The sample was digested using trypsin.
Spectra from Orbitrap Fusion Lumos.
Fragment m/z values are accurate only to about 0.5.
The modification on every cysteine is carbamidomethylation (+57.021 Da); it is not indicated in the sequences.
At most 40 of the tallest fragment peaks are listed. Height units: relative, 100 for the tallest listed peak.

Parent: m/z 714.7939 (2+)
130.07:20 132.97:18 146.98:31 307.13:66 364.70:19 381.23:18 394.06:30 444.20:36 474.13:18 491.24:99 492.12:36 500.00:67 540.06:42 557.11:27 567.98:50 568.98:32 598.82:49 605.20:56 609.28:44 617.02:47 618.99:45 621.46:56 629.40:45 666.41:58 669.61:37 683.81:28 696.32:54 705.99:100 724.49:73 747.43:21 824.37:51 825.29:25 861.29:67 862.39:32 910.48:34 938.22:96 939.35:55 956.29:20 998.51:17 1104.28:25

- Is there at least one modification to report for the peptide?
  Yes, the following: acetylation on the N-terminus.

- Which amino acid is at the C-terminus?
  Lysine, i.e. K.

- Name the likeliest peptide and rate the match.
  (+42.01)-GSEDHGAQNPSCK 99%

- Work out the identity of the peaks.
  - 130.07: y1-NH3
- 146.98: y1
- 307.13: y2
- 394.06: y3
- 474.13: y4-NH3
- 491.24: y4
- 492.12: y4 13C
- 500.00: y9++
- 557.11: y10++
- 567.98: b5
- 605.20: y5
- 696.32: b7
- 705.99: precursor-H2O++
- 824.37: b8
- 825.29: b8 13C
- 861.29: y8
- 862.39: y8 13C
- 938.22: b9
- 939.35: b9 13C
- 998.51: y9
- 1104.28: b11-H2O

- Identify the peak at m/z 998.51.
  The ion at m/z 998.51 is y9, corresponding to the last 9 residues (HGAQNPSCK), charge 1+.

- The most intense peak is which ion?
  m/z 705.99 represents precursor-H2O++, namely the whole peptide after loss of water.

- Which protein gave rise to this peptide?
  Lysine-specific demethylase 4B (KDM4B, O94953), residues 2 to 14.

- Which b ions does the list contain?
  b5, b7, b8 and b9.